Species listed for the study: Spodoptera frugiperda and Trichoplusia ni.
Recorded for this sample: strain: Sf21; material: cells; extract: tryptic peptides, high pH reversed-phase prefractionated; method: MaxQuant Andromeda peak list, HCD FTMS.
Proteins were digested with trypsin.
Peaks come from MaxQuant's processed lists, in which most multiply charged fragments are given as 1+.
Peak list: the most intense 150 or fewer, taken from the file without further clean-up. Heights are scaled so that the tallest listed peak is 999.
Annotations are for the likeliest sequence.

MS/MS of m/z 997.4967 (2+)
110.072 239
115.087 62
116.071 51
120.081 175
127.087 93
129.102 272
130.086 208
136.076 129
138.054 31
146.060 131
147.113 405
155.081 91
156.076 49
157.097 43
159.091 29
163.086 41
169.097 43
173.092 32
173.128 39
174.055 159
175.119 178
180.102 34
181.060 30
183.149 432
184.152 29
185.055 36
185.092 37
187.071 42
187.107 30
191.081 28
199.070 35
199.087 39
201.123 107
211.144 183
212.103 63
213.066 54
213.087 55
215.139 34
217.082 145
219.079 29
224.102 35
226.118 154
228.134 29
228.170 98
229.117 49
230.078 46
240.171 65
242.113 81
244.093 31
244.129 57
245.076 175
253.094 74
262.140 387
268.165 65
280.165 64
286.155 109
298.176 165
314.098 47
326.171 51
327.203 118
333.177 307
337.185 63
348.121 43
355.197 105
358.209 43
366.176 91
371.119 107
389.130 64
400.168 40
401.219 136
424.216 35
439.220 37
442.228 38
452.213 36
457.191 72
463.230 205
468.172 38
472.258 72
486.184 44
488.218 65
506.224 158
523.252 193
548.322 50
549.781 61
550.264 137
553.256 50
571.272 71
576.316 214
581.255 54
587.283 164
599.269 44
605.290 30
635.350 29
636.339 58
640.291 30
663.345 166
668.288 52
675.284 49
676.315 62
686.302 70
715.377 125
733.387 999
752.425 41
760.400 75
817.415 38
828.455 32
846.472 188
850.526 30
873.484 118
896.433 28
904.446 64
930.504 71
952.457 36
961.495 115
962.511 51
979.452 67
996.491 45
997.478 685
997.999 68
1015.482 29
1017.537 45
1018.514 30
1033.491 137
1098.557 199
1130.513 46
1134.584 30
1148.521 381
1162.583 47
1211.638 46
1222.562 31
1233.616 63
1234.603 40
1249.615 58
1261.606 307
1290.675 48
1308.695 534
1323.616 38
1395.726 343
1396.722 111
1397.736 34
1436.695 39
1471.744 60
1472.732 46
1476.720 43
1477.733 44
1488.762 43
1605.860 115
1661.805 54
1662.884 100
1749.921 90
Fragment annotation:
110.072 imm. H
127.087 int GP-CO
129.102 y1-H2O+
130.086 y1-NH3+
147.113 y1+
155.081 int GP
157.097 int SP-CO
159.091 imm. W
173.128 int IS-CO
183.149 int PI-CO
184.152 int PI-CO M+1
185.092 int SP
187.071 int AD
201.123 int IS
211.144 int PI
217.082 a2+
224.102 int SGP-H2O
229.117 int DI
242.113 int SGP
244.129 y2-H2O+
245.076 b2+
253.094 int HD
262.140 y2+
268.165 int GPI
280.165 int PIS-H2O
298.176 int PIS
314.098 b3-H2O+
326.171 int DIP
333.177 y3+
355.197 int SGPI
366.176 int LHD
371.119 b4-H2O+
389.130 b4+
401.219 int PLW[Trp->Kynurenin]
463.230 int PLHD
468.172 b5-H2O+
472.258 int PLW[Trp->Kynurenin]A
486.184 b5+
506.224 y4-NH3+
523.252 y4+
549.781 y9++
571.272 a6+
576.316 int PLHDI
581.255 b6-H2O+
587.283 int PLW[Trp->Kynurenin]AD
599.269 b6+
636.339 y5+
668.288 b7-H2O+
686.302 b7+
715.377 y6-H2O+
733.387 y6+
828.455 y7-H2O+
846.472 y7+
896.433 b9+
961.495 y8+
1015.482 b10-H2O+
1033.491 b10+
1098.557 y9+
1130.513 b11-H2O+
1148.521 b11+
1211.638 y10+
1233.616 a12+
1261.606 b12+
1290.675 y11-H2O+
1308.695 y11+
1395.726 y12+
1396.722 y12+ M+1
1397.736 y12+ M+2
1471.744 b14+
1605.860 y14+
1661.805 b15+
1662.884 y15+
1749.921 y16+
Best candidate: DESGPISPLHDIPLW[Trp->Kynurenin]ADK
ID confidence: 90%
Molecular formula: C89H136N22O30
Calculated mass: 1992.9793 Da
Precursor mass error: -0.2 ppm
Cleavages seen: 16 of 17